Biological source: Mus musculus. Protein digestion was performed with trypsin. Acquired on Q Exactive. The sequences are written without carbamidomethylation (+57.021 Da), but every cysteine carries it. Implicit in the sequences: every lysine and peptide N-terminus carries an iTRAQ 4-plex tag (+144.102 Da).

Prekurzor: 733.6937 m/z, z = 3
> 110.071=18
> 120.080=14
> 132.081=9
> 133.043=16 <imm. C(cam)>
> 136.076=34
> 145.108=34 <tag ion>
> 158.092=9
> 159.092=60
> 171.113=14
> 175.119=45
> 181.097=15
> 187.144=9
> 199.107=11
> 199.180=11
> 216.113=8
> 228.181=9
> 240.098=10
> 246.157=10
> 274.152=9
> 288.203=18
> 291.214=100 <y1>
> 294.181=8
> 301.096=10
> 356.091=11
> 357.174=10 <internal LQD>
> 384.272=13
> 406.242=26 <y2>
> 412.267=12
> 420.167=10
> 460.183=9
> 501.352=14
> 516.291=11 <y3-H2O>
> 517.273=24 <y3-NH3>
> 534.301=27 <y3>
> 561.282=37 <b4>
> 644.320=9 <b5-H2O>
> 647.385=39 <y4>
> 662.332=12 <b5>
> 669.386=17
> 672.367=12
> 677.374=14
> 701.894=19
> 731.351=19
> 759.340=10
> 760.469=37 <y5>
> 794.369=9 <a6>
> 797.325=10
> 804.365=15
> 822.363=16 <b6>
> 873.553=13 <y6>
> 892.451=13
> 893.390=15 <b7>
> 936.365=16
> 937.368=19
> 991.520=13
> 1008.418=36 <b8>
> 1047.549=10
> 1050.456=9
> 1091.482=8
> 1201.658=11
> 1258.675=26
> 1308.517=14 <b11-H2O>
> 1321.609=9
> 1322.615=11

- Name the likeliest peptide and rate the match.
  1) MLGDTCADCGTILLQDK (99%)

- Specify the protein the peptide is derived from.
  Protein ZNRD2 (Znrd2, P56873), residues 48 to 64 (shared; other genes: 2).

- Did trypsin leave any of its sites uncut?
  Count: 0.

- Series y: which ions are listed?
  y1, y2, y3, y4, y5 and y6.

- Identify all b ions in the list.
  b4, b5, b6, b7 and b8.